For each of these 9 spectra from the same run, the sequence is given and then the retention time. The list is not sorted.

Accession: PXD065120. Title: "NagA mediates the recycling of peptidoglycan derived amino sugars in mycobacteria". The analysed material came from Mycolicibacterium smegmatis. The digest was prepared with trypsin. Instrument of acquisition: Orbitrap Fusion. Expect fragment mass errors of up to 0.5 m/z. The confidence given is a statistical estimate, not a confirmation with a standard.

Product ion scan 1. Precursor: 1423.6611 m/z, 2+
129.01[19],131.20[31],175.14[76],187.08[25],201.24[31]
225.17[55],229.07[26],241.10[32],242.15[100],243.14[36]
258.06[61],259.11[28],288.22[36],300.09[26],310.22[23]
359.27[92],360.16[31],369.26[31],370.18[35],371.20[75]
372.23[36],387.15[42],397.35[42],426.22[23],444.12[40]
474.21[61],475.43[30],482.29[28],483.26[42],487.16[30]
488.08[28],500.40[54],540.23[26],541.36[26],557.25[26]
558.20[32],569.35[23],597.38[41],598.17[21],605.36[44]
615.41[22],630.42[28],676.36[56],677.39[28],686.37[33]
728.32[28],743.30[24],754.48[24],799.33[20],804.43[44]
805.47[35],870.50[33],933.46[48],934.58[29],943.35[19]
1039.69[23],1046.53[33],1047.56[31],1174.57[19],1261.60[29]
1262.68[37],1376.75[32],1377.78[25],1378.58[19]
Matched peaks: b2 at 242.15; y3 at 359.27; y1 at 175.14; b3 at 371.20; y4 at 474.21; y6 at 676.36; b2-NH3 at 225.17; b4 at 500.40; y8 at 933.46; y5 at 605.36; y7 at 804.43; b4-NH3 at 483.26; y2 at 288.22; y9 at 1046.53; b8 at 870.50; y12 at 1376.75; y3 iso1 at 360.16; y8 iso1 at 934.58; y11 at 1261.60; b4-H2O at 482.29; y6 iso1 at 677.39; b6 at 728.32; y12 iso1 at 1377.78; b7 at 799.33; y10 at 1174.57
Putative IDs:
#1 LQEELDAADAWDIDSQLEQAMDALR (0.99)
tR = 109.3 min

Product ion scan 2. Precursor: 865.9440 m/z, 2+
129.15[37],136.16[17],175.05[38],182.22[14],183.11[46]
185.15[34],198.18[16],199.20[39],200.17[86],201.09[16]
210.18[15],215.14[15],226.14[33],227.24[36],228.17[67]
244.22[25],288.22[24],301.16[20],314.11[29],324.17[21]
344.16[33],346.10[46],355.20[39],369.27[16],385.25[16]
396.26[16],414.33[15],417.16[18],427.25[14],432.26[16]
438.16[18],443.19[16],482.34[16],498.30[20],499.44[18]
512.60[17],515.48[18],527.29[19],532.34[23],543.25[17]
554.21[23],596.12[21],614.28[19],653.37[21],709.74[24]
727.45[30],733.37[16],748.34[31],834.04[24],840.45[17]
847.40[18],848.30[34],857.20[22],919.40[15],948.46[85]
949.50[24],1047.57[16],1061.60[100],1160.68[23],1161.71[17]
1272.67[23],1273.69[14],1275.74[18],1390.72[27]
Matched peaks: y9 at 1061.60; a2 at 200.17; y8 at 948.46; b2 at 228.17; y1 at 175.05; y6 at 748.34; y12 at 1390.72; y2 at 288.22; y8 iso1 at 949.50; y10 at 1160.68; b5-NH3 at 554.21; y4 at 532.34; precursor-H2O++ at 857.20; b6-NH3 at 653.37; b3-NH3 at 324.17; y11 at 1275.74; y3 at 417.16; b4-H2O at 438.16; y7 at 847.40; a5 at 543.25; y10 iso1 at 1161.71; b2-H2O at 210.18
Putative IDs:
#1 QVIDDVITVSEDEIR (0.99)
tR = 89.7 min

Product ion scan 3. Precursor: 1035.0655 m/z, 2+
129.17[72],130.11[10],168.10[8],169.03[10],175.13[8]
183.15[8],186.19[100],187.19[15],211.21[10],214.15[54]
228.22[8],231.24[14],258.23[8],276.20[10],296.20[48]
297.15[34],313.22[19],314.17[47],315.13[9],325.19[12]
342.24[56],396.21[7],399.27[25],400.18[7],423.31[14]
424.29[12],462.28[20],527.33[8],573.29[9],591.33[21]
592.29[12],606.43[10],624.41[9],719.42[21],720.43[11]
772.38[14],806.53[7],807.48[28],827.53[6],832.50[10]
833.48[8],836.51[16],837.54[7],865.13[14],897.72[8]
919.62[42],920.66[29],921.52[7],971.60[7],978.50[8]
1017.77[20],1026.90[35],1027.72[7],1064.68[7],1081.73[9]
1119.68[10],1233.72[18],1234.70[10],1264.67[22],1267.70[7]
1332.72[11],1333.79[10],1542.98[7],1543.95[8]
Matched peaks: a2 at 186.19; y1-H2O at 129.17; b3 at 342.24; b2 at 214.15; a3 at 314.17; y8 at 919.62; y8 iso1 at 920.66; b4 at 399.27; y5 at 591.33; y6 at 719.42; y4 at 462.28; y11 at 1233.72; b8 at 836.51; b3-NH3 at 325.19; y12 at 1332.72; y10 at 1119.68; b6-H2O at 606.43; y11 iso1 at 1234.70; y2 at 276.20; y7 at 832.50; b6 at 624.41; y5-H2O at 573.29; b17++ at 897.72; y2-H2O at 258.23; b5 at 527.33; b4 iso1 at 400.18; y14 at 1542.98; b8 iso1 at 837.54
Putative IDs:
#1 NVQGKPIVNSISLKEGEEK (0.99)
tR = 32.1 min

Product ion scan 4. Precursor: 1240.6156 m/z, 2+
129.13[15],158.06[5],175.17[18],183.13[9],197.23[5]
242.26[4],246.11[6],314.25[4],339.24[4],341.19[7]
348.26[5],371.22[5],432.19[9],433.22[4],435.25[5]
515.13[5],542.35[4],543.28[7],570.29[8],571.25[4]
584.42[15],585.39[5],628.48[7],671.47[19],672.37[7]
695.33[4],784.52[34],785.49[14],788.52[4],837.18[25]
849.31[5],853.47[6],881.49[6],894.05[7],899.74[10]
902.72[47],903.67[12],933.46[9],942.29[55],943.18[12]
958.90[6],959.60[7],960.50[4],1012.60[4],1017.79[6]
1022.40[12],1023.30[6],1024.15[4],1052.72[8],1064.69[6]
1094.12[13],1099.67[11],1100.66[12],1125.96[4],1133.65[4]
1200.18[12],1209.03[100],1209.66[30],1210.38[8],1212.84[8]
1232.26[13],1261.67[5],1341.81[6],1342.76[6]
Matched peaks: y17++ at 942.29; y7 at 784.52; y15++ at 837.18; y6 at 671.47; y1 at 175.17; y5 at 584.42; y7 iso1 at 785.49; y10 at 1099.67; y8 at 899.74; y11 at 1212.84; a5 at 570.29; y6 iso1 at 672.37; y12 at 1341.81; y12 iso1 at 1342.76; y8-H2O at 881.49; y2 at 246.11; y5 iso1 at 585.39; y1-NH3 at 158.06; b4 at 435.25; y9 at 1012.60; b6 at 695.33
Putative IDs:
#1 TEM(+15.99)GYPLHGHELSLDISPLQAR (0.99)
tR = 66.0 min

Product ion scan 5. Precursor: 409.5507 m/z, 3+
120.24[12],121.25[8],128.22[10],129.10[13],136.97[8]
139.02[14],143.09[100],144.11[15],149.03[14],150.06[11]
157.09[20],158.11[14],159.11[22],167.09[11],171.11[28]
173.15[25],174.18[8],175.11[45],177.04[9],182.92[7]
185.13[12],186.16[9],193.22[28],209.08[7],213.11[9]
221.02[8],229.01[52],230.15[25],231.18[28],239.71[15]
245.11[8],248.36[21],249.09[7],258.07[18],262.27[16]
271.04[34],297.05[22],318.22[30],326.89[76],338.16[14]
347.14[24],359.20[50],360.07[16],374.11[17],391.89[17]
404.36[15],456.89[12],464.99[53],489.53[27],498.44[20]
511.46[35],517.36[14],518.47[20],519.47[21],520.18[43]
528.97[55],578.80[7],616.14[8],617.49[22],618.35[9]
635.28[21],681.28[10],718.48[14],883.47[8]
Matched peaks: a2 at 143.09; y5++ at 326.89; y8++ at 528.97; y7++ at 464.99; y3 at 359.20; y1 at 175.11; a3 at 271.04; b2 at 171.11; y1-H2O at 157.09; y3 iso1 at 360.07; y2 at 262.27; immonium F at 120.24; y2-NH3 at 245.11; y9++ at 578.80
Putative IDs:
#1 AVQFEHRPSR (0.99)
tR = 20.6 min

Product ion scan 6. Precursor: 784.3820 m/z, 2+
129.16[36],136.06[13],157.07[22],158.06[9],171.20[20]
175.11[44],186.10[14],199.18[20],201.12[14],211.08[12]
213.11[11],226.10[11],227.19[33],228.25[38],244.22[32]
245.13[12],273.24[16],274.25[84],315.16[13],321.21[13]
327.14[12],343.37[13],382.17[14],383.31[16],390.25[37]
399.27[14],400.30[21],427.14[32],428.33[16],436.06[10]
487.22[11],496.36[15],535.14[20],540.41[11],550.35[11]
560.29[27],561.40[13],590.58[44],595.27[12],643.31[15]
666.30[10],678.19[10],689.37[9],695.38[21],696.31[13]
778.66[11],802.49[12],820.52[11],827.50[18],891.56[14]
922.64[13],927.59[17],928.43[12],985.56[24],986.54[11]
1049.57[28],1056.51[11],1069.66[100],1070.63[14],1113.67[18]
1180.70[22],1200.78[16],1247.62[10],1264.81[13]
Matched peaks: y1 at 175.11; y2-H2O at 228.25; y4 at 390.25; a2 at 129.16; y11 at 1049.57; y6 at 560.29; b2 at 157.07; y9 at 891.56; y6 iso1 at 561.40; y3-H2O at 315.16; y8 at 820.52; y14-NH3 at 1247.62; y7-H2O at 689.37
Putative IDs:
#1 GVM(+15.99)SGAGTALM(+15.99)GIGSAR (0.99)
tR = 42.3 min

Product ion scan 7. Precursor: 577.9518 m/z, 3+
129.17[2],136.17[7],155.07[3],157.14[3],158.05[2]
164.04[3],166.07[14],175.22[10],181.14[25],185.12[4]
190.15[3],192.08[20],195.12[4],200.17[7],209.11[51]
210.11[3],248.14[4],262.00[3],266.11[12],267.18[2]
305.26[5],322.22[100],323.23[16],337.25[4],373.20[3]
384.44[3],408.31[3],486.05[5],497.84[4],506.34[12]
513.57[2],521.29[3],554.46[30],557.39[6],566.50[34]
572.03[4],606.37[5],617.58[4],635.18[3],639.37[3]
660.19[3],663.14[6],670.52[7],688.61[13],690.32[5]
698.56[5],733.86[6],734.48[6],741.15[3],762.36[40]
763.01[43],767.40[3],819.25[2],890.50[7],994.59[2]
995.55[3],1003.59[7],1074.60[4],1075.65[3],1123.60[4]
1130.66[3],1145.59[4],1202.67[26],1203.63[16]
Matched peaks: y2 at 322.22; b2 at 209.11; y14++ at 762.36; y4 at 566.50; y15+++ at 554.46; a2 at 181.14; b2-NH3 at 192.08; b3 at 266.11; y1 at 175.22; y13++ at 733.86; y12++ at 698.56; y10++ at 606.37; b3-H2O at 248.14; b4 at 337.25; b5 at 408.31; y1-H2O at 157.14; b6 at 521.29
Putative IDs:
#1 AHGAALAETTSREDFR (0.99)
tR = 25.9 min

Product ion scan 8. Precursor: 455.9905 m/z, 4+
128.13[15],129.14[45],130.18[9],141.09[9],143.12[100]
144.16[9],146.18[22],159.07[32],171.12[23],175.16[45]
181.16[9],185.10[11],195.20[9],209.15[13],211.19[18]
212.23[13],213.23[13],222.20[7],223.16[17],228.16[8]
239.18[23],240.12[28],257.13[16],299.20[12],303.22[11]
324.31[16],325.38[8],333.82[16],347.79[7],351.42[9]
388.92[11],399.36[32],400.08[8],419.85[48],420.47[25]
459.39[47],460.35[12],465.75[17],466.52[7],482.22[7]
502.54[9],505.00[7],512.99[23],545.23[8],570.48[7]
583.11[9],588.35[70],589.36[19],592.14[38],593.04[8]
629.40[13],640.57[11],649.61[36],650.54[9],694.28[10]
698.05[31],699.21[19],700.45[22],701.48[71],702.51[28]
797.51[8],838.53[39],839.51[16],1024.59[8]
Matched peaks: a2 at 143.12; y6 at 701.48; y5 at 588.35; y7++ at 419.85; y4 at 459.39; y1 at 175.16; y7 at 838.53; y10++ at 592.14; y11++ at 649.61; b8++ at 399.36; immonium W at 159.07; y12++ at 698.05; y6 iso1 at 702.51; y8++ at 512.99; b2 at 171.12; y5 iso1 at 589.36; y12+++ at 465.75; y7 iso1 at 839.51; y4 iso1 at 460.35; b3 at 299.20; y2 at 303.22; y6++ at 351.42; y8 at 1024.59; b8 at 797.51; y5-H2O at 570.48
Putative IDs:
#1 AVQQPDGTWHIEGVKR (0.99)
tR = 34.0 min

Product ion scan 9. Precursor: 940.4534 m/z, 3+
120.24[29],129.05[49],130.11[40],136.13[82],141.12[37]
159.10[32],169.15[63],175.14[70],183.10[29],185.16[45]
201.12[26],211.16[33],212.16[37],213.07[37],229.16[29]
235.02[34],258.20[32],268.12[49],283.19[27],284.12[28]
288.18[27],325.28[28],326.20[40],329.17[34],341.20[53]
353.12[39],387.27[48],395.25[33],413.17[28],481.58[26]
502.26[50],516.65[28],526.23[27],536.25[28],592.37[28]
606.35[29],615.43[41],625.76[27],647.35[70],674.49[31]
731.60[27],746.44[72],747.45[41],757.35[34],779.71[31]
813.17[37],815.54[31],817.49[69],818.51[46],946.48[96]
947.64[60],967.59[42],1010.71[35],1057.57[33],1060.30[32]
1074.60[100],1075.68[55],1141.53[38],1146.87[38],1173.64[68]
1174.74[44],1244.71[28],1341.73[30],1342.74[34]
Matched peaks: y9 at 1074.60; y8 at 946.48; immonium Y at 136.13; y6 at 746.44; b5 at 647.35; y1 at 175.14; y7 at 817.49; y10 at 1173.64; y8 iso1 at 947.64; y9 iso1 at 1075.68; y4 at 502.26; y3 at 387.27; y7 iso1 at 818.51; y10 iso1 at 1174.74; y5 at 615.43; y6 iso1 at 747.45; y12 at 1341.73; immonium F at 120.24; y11 at 1244.71; y2 at 288.18; b10++ at 625.76
Putative IDs:
#1 FFSHQPDLNYDNPAVQEAMLDVLR (0.99)
tR = 102.3 min